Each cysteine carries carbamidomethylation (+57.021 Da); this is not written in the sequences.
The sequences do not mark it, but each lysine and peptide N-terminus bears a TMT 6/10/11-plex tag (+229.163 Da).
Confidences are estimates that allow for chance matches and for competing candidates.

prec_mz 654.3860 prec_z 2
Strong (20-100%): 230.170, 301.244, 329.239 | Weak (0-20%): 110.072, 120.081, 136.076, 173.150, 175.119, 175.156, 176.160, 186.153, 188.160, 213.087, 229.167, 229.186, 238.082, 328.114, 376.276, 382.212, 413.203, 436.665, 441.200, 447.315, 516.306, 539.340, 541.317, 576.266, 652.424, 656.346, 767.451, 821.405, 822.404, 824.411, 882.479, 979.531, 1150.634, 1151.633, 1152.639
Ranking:
#1 VPDDIYK (confident, 99%)
Formula: C55[13C]8H100N10[15N]2O17 | Calculated monoisotopic mass: 1306.7538 Da | Error: +2.7 ppm | Matched intensity: 84% | Backbone bonds with an ion: 6 of 6 | Protein match: 26S proteasome non-ATPase regulatory subunit 2 (Psmd2, Q8VDM4) | Protein positions: 344-350 | Precursor neutral mass: 1306.757 Da
Peak identities:
230.170 → intact tag
301.244 → a1
329.239 → b1
979.531 → y6
376.276 → y1
652.424 → y3
539.340 → y2
656.346 → b4
767.451 → y4
328.114 → int PDD
541.317 → b3
882.479 → y5
213.087 → int PD
441.200 → int PDDI
136.076 → imm(Y)

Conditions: The material is from Mus musculus. Conditions of this sample: strain: C57BL/6 background; material: tibialis anterior muscle; health: mixed: healthy and Duchenne muscular dystrophy models; time: 80 weeks of age; multiplexed genotypes: wild type, mdx, mdx52 (3 mice each); fraction: IEF fraction 31. Digestion enzyme: trypsin. Spectra were recorded on Q Exactive using HCD fragmentation.